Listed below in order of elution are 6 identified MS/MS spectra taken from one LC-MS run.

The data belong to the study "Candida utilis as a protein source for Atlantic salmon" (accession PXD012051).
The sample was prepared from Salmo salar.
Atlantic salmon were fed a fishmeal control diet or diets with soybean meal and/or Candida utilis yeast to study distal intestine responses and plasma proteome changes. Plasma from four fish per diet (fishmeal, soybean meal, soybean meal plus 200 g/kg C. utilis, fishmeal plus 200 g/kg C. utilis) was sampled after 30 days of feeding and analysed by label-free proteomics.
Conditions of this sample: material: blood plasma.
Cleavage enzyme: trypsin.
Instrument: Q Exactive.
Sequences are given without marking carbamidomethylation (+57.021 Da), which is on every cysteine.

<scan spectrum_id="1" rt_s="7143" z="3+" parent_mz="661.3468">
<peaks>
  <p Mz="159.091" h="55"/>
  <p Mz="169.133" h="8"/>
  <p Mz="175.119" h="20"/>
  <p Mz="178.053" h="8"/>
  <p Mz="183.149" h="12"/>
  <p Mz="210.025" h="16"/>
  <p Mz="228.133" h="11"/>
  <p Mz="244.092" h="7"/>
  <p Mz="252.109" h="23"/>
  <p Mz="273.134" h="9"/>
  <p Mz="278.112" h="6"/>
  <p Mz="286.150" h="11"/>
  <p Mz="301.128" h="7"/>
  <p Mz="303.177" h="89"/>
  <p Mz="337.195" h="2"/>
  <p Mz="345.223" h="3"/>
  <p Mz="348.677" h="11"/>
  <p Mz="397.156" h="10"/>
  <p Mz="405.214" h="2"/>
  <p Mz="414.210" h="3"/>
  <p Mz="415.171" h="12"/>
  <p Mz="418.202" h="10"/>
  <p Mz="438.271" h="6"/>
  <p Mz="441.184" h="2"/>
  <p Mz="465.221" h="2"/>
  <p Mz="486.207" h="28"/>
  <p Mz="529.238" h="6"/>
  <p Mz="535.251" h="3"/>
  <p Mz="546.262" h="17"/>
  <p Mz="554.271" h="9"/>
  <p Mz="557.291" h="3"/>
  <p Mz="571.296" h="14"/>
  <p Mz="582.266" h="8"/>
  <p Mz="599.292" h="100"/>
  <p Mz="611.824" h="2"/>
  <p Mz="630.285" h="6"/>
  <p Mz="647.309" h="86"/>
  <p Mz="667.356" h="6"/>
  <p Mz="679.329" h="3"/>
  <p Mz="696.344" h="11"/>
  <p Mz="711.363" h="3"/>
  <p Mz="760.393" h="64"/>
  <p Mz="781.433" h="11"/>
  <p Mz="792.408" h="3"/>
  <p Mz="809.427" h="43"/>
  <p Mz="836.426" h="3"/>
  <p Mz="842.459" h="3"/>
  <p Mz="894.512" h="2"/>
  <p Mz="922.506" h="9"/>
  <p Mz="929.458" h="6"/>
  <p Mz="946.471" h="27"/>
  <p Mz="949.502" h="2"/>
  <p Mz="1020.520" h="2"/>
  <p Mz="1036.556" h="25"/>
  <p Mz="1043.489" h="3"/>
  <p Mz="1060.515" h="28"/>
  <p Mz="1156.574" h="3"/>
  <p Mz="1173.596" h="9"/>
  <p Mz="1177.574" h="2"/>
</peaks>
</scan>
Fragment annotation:
* 175.12 = y1 +R
* 303.18 = y2 +Q
* 418.20 = y3 +D
* 546.26 = y4 +Q
* 647.31 = y5 +T
* 760.39 = y6 +L
* 946.47 = y7 +W
* 1060.52 = y8 +N
* 1173.60 = y9 +I
* 252.11 = b2 +HN
* 415.17 = b3 +Y
* 486.21 = b4 +A
* 599.29 = b5 +L
* 696.34 = b6 +P
* 348.68 = b6²⁺
* 809.43 = b7 +I
* 405.21 = b7²⁺
* 922.51 = b8 +I
* 1036.56 = b9 +N
* 611.82 = b10²⁺ +W
* 286.15 = y2-NH3
* 529.24 = y4-NH3
* 630.29 = y5-NH3
* 465.22 = y7-NH3²⁺
* 1043.49 = y8-NH3
* 1156.57 = y9-NH3
* 397.16 = b3-H2O
* 582.27 = b5-NH3
* 792.41 = b7-NH3
* 571.30 = a5
* 781.43 = a7
* 894.51 = a8
* 228.13 = internal IN
* 244.09 = internal QD
* 273.13 = internal NW-CO
* 278.11 = internal NY
* 301.13 = internal NW
* 414.21 = internal INW
* 438.27 = internal PIIN
* 159.09 = imm W
Top candidate: HNYALPIINWLTQDQR
Est. probability: 0.99
Also possible: none
Mods: none; Observed mass: 1981.019 Da

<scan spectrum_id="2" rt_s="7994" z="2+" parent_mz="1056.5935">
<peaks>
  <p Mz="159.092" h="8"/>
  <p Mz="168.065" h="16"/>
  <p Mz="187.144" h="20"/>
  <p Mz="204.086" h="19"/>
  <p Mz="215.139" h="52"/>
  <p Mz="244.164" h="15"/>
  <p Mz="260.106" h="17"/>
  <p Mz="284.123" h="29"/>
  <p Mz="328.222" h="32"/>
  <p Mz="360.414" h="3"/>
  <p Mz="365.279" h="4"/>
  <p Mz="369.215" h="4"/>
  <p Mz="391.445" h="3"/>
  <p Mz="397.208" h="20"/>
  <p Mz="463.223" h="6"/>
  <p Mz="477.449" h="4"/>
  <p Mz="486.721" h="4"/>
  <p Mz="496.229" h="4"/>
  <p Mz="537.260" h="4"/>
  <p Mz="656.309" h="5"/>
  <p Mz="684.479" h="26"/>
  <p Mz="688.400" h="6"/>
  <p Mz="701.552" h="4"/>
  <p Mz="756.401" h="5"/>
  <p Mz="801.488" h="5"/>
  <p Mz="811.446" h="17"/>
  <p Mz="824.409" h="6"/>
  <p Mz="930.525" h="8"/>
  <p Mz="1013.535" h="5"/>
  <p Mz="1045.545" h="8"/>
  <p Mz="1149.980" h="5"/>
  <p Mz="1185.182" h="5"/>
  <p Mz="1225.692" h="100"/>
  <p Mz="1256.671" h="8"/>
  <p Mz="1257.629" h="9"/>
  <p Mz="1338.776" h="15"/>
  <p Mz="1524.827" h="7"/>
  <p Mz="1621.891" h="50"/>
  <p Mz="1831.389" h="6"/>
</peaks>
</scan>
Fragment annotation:
* 684.48 = y6
* 1225.69 = y12
* 1338.78 = y13 +L
* 1524.83 = y15 +GE
* 1621.89 = y16 +P
* 811.45 = y16²⁺
* 215.14 = b2 +TL
* 328.22 = b3 +L
* 756.40 = b7-H2O
* 187.14 = a2
* 284.12 = internal PGE
* 397.21 = internal PGEL
Top candidate: TLLYPGELPAGNSDLLGLLR
Est. probability: 0.90
Also possible: none
Mods: none; Observed mass: 2111.172 Da

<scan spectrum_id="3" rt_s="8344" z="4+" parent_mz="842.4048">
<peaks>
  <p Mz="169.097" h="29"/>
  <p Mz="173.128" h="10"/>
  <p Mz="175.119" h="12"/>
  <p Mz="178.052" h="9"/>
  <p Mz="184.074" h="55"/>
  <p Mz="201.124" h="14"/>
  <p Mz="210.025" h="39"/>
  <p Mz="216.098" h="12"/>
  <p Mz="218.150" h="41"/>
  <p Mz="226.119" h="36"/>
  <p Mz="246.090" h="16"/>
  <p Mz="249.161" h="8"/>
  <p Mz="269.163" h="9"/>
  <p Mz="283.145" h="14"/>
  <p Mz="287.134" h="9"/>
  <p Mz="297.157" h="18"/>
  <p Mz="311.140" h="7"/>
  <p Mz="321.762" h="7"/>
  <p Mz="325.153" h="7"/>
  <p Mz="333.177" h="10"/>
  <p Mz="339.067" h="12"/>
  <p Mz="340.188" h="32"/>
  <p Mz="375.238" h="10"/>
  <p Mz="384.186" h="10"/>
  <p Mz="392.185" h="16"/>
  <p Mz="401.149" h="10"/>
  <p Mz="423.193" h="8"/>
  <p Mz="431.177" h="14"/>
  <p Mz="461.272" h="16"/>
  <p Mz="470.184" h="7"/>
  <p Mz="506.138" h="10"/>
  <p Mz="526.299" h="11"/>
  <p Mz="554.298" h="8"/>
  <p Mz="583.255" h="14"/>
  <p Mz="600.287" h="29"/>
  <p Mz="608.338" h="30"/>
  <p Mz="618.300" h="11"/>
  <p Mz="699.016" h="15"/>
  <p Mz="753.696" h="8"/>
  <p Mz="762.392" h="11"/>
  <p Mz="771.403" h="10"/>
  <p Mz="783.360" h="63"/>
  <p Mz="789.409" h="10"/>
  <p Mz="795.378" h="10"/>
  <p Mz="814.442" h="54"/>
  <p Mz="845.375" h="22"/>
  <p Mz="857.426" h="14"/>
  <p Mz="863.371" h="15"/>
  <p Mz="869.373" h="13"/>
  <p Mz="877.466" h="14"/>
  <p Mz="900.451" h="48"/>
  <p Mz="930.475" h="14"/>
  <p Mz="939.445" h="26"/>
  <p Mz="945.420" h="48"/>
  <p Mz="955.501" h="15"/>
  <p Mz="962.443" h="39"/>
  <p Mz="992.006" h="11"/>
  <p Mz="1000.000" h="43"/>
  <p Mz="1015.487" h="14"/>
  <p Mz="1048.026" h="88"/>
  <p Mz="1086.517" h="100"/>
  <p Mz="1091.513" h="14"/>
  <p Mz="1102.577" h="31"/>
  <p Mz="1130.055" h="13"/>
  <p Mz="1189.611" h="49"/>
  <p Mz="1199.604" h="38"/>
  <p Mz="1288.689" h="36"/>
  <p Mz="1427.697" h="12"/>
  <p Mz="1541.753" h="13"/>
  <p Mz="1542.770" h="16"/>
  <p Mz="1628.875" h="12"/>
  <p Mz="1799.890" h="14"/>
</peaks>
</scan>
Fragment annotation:
* 218.15 = y2 +AK
* 333.18 = y3 +D
* 461.27 = y4 +K
* 608.34 = y5 +F
* 771.40 = y6 +Y
* 900.45 = y7 +E
* 1015.49 = y8 +D
* 1086.52 = y9 +A
* 1199.60 = y10 +I
* 1427.70 = y12 +DL
* 1541.75 = y13 +N
* 1048.03 = y20²⁺
* 699.02 = y20³⁺
* 216.10 = b2 +QS
* 287.13 = b3 +A
* 618.30 = b6 +MSI
* 863.37 = b8 +MN
* 962.44 = b9 +V
* 201.12 = y2-NH3
* 401.15 = b4-NH3
* 600.29 = b6-H2O
* 845.38 = b8-H2O
* 945.42 = b9-NH3
* 1091.51 = b10-H2O
* 169.10 = internal PA
* 226.12 = internal PAG
* 246.09 = internal MN
* 283.15 = internal FY-CO
* 297.16 = internal PAGA
* 311.14 = internal FY
* 384.19 = internal PAGAS
* 1542.77 = y13 isotope
Top candidate: QSAMSIMNVFYPAGASGLNDLIADEYFKDAK
Est. probability: 0.99
Also possible: none
Mods: none; Observed mass: 3365.590 Da

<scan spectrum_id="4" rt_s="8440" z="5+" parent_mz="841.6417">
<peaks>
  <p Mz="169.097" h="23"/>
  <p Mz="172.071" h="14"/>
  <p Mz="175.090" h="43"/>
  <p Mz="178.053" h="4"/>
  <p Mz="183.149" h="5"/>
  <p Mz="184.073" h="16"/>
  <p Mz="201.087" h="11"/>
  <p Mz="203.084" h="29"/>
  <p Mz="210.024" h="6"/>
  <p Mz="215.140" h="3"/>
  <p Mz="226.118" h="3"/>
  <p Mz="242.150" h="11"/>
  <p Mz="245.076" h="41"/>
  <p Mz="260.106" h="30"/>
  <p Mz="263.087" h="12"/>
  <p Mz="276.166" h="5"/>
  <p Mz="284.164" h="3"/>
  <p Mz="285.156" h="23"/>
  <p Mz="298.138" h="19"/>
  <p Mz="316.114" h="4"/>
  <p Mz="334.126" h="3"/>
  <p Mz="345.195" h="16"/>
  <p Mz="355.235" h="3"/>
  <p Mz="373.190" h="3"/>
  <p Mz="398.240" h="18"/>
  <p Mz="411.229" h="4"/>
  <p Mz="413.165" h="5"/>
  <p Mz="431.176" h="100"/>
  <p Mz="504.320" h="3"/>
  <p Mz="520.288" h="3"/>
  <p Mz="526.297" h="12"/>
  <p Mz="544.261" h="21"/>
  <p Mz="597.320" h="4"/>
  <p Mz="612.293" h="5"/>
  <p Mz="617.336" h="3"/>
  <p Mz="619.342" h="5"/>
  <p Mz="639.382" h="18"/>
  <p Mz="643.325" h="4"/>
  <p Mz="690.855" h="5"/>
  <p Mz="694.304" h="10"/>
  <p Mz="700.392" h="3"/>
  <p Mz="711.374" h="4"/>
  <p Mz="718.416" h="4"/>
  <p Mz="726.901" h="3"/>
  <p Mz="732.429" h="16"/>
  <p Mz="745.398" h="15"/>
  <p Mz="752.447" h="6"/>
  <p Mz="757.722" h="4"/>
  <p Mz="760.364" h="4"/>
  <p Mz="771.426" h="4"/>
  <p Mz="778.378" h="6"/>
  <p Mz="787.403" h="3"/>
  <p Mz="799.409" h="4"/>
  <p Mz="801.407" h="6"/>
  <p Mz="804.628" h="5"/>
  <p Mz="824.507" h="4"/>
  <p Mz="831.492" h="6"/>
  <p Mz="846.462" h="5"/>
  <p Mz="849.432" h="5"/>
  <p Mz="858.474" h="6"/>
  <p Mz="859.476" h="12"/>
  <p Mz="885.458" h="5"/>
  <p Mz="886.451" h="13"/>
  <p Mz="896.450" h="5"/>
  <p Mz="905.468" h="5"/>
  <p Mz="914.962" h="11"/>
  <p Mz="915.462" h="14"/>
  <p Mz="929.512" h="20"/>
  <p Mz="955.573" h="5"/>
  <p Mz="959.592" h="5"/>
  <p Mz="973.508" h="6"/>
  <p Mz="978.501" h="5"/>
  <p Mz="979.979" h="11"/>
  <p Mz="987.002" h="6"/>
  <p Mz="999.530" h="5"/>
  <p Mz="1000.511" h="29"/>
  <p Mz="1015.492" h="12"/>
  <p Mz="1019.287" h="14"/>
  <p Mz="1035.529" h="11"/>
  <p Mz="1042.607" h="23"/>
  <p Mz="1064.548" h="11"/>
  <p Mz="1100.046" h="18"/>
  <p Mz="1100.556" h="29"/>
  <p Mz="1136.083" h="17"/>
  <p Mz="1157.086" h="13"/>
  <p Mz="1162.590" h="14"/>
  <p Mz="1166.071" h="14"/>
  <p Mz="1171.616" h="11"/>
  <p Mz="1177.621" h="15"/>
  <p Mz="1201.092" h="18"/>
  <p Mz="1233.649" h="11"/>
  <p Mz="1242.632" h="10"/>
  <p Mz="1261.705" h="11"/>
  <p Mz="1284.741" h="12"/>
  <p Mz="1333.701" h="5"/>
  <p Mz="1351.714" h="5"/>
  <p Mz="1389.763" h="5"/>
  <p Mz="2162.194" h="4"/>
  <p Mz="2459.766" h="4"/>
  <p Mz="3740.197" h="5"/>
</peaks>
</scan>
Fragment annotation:
* 263.09 = y2 +ED
* 334.13 = y3 +A
* 431.18 = y4 +P
* 544.26 = y5 +L
* 643.33 = y6 +V
* 771.43 = y7 +K
* 886.45 = y8 +D
* 999.53 = y9 +L
* 1389.76 = y12 +KVY
* 203.08 = b2 +MA
* 260.11 = b3 +G
* 373.19 = b4 +L
* 1162.59 = b11
* 905.47 = b17²⁺
* 987.00 = b18²⁺ +Y
* 1201.09 = b22²⁺
* 245.08 = y2-H2O
* 316.11 = y3-H2O
* 413.17 = y4-H2O
* 929.51 = y17-NH3²⁺
* 896.45 = b17-H2O²⁺
* 175.09 = a2
* 345.20 = a4
* 242.15 = internal AGL
* 298.14 = internal PAE
* 504.32 = internal IKVY
Top candidate: MAGLGLYGHYVRPHVGTYLDEAITSIKVYLDKVLPAED
Est. probability: 0.90
Also possible: none
Mods: none; Observed mass: 4203.172 Da

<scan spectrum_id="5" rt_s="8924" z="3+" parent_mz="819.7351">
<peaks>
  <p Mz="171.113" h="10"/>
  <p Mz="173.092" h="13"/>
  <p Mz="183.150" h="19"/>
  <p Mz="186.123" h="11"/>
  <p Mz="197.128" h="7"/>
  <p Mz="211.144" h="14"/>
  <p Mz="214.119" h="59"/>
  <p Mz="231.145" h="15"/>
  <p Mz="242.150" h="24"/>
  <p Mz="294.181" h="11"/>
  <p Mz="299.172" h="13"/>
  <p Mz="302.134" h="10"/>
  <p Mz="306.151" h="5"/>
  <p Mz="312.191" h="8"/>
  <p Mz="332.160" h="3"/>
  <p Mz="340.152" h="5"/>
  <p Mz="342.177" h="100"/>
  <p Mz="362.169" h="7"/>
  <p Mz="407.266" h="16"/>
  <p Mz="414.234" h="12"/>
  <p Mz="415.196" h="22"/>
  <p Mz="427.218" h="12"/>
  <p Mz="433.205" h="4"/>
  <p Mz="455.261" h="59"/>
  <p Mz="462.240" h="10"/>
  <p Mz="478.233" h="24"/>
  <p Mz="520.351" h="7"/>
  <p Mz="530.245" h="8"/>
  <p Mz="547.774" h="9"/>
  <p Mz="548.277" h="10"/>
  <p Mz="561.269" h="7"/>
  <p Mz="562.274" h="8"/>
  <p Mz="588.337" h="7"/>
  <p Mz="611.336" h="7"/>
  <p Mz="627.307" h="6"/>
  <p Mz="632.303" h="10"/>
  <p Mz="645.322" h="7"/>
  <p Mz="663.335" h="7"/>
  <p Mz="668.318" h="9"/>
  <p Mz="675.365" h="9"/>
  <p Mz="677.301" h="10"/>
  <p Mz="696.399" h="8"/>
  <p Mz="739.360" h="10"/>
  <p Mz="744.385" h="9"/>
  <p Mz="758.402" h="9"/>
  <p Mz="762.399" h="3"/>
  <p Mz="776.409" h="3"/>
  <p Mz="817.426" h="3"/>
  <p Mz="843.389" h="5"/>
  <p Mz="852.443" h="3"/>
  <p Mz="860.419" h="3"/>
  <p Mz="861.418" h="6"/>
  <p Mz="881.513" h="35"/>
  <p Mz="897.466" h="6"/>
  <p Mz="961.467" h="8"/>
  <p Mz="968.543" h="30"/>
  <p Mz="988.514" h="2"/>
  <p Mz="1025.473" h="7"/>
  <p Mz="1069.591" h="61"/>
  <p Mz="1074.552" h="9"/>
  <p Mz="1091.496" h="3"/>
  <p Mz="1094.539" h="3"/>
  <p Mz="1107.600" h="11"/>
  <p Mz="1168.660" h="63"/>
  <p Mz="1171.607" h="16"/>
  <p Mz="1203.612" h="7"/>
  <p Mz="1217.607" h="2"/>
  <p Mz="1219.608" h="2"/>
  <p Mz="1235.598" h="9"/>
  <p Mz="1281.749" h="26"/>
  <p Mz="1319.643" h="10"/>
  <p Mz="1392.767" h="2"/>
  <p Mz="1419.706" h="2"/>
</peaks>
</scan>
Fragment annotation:
* 478.23 = y4
* 1025.47 = y9
* 1235.60 = y11 +PL
* 173.09 = b2 +TA
* 302.13 = b3 +E
* 530.25 = b5 +LD
* 1319.64 = b12
* 414.23 = y4-CH4SO
* 632.30 = y6-CH4SO
* 860.42 = y8-CH4SO
* 961.47 = y9-CH4SO
* 1074.55 = y10-CH4SO
* 561.27 = y10-NH3²⁺
* 1171.61 = y11-CH4SO
* 843.39 = b8-H2O
* 1091.50 = b10-H2O
Top candidate: TAELDFPSFTIPLTDLAM[Oxidation]PSM[Oxidation]K
Est. probability: 0.90
Also possible: none
Mods: oxidation on M18 and oxidation on M21; Observed mass: 2456.183 Da

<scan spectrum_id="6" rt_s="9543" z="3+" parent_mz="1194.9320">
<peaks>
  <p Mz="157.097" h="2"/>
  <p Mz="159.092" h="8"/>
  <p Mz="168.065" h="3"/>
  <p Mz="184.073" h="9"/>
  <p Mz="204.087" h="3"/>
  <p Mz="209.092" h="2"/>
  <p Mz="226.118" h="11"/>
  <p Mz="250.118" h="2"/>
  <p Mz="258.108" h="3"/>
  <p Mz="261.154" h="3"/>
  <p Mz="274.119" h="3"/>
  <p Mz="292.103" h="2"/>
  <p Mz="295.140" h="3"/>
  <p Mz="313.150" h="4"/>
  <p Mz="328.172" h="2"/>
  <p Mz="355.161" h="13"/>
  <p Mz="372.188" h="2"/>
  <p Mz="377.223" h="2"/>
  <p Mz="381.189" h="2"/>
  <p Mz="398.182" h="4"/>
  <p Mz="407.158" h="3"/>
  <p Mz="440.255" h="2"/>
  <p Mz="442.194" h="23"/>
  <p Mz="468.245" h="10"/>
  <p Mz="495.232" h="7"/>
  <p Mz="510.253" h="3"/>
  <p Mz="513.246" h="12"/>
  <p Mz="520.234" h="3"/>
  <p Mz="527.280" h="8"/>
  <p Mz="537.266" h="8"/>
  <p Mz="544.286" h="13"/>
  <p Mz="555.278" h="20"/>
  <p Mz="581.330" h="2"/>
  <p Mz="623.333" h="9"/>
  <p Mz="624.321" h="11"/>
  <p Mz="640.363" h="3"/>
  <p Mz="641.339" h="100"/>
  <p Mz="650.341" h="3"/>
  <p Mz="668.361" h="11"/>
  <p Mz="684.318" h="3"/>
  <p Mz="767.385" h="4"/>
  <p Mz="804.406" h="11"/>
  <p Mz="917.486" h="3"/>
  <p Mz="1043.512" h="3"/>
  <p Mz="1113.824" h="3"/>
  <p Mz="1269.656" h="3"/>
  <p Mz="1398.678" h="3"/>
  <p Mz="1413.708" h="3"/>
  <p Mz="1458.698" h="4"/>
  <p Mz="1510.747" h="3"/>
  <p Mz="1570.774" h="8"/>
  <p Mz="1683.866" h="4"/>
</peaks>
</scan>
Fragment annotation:
* 261.15 = y2 +NK
* 544.29 = y4 +PW
* 641.34 = y5 +P
* 804.41 = y6 +Y
* 917.49 = y7 +L
* 1398.68 = y11
* 1570.77 = y13 +TA
* 1683.87 = y14 +L
* 313.15 = b3 +SPQ
* 442.19 = b4 +E
* 555.28 = b5 +L
* 668.36 = b6 +L
* 1269.66 = b12
* 624.32 = y5-NH3
* 295.14 = b3-H2O
* 537.27 = b5-H2O
* 650.34 = b6-H2O
* 157.10 = a2
* 527.28 = a5
* 640.36 = a6
* 226.12 = internal PQ
* 258.11 = internal QE
* 274.12 = internal LC
* 355.16 = internal PQE
* 381.19 = internal PPW
* 398.18 = internal PWN
* 468.25 = internal PQEL
* 495.23 = internal PPWN
* 581.33 = internal PQELL
* 159.09 = imm W
Top candidate: SPQELLCGASLISDEWILTAAHCILYPPWNK
Est. probability: 0.90
Also possible: none
Mods: only the fixed ones; Observed mass: 3581.774 Da